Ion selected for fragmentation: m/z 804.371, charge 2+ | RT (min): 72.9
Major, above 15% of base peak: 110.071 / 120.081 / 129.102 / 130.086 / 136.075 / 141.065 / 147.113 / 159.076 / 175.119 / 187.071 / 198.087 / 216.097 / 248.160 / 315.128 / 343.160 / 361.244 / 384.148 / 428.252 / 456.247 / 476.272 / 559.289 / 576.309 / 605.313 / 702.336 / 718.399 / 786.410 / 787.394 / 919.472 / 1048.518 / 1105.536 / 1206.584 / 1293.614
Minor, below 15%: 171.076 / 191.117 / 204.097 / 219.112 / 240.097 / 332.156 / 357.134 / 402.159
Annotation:
* 147.113 = y1+
* 248.160 = y2+
* 361.244 = y3+
* 476.272 = y4+
* 605.313 = y5+
* 718.399 = y6+
* 919.472 = y8+
* 1048.518 = y9+
* 1105.536 = y10+
* 1206.584 = y11+
* 1293.614 = y12+
* 187.071 = b2+
* 315.128 = b3+
* 402.159 = b4+
* 129.102 = y1-H2O+
* 130.086 = y1-NH3+
* 702.336 = y13-H2O++
* 384.148 = b4-H2O+
* 159.076 = a2+
* 198.087 = int. QS-H2O
* 216.097 = int. QS
Likeliest peptide: GEQSTGENSLEDLTK, firm, 99%
Modifications: none
Theoretical neutral mass: 1606.7322 Da
Share of listed intensity explained: 61%
Observed mass: 1606.727 Da
Residues the ladder does not order: G1-E2, N8-S9

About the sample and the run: The sample under study is from Mus musculus. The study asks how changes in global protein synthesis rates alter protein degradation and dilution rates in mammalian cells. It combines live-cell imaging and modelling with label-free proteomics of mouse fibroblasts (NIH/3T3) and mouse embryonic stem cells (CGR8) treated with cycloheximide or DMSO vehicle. Enzymatic digestion was performed using trypsin. Instrument = Orbitrap Exploris 480; fragmentation = HCD.